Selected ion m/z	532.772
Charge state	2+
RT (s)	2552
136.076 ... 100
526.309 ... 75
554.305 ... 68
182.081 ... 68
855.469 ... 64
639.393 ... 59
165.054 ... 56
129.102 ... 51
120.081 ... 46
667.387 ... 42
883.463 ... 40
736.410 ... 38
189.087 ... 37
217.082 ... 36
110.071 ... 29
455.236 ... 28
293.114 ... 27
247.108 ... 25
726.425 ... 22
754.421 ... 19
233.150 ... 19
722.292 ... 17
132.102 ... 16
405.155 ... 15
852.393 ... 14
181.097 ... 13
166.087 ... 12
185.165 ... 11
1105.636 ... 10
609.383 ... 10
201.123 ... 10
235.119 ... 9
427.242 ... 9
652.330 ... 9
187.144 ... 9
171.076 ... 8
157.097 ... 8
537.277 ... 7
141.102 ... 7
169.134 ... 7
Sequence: SPRNVLSEY
Match probability: 99%
Close rivals: nothing close
Mods: none | Formula: C46H73N13O16 | Monoisotopic mass: 1063.5298 Da | Matched intensity: 59% | Backbone bonds with an ion: 5 of 8 | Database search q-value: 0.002 | Source protein: Uridine phosphorylase 1 (UPP1, Q16831) | Residues: 283-291 | Taxon: Homo sapiens | Measured neutral mass: 1063.529 Da | Stretches of unproven order: S1-N4
Assignments: 136.076 immonium Y | 157.097 a2 | 182.081 y1 | 293.114 y2-H2O | 427.242 a4 | 455.236 b4 | 526.309 a5 | 537.277 b5-NH3 | 554.305 b5 | 639.393 a6 | 667.387 b6 | 726.425 a7 | 736.410 b7-H2O | 754.421 b7 | 855.469 a8 | 883.463 b8

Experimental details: The sample analysed here came from Homo sapiens. Sample details: material: lung tumor tissue; clinical group: non-small cell lung carcinoma; extract: MHC class I immunoprecipitation (W6/32), eluted peptides. The peptides were analyzed without enzymatic digestion. The spectra were recorded on orbitrap.